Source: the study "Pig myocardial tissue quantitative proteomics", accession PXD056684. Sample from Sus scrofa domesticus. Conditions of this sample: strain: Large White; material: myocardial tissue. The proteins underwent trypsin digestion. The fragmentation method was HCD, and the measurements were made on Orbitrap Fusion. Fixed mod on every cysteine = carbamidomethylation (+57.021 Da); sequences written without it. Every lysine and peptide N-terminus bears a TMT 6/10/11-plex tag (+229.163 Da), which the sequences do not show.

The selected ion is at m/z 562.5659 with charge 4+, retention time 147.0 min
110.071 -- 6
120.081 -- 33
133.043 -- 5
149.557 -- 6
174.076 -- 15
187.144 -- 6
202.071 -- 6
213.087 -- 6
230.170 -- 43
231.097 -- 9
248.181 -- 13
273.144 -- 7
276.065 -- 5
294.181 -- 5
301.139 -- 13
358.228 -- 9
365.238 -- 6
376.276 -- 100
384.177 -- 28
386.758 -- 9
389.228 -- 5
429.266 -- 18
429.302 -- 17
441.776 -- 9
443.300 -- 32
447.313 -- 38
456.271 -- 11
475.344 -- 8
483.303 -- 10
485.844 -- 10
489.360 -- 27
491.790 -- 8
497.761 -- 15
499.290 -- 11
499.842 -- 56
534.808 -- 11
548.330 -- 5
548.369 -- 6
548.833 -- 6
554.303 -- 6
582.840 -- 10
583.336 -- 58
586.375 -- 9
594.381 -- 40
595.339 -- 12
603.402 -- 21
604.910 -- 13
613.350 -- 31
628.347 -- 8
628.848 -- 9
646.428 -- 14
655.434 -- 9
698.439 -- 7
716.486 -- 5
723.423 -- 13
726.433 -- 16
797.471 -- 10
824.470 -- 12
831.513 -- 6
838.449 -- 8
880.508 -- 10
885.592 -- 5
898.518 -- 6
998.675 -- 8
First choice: QAPSIATIGSTCDLNLK (99%)
Calculated mass: 2246.2346 Da
Mass error: -0.1 ppm
Matched intensity: 34%
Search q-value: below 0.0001
Stretches of unproven order: P3-S4, I8-C12
Fragment annotation: 376.276 = y1; 230.170 = tag ion; 613.350 = b4; 489.360 = y2; 603.402 = y3; 429.266 = b2; 726.433 = b5; 595.339 = b4-H2O; 797.471 = b6; 880.508 = b7-H2O; 358.228 = b1; 586.375 = y3-NH3; 698.439 = a5; 831.513 = y5; 898.518 = b7; 716.486 = y4; 133.043 = imm. C(cam)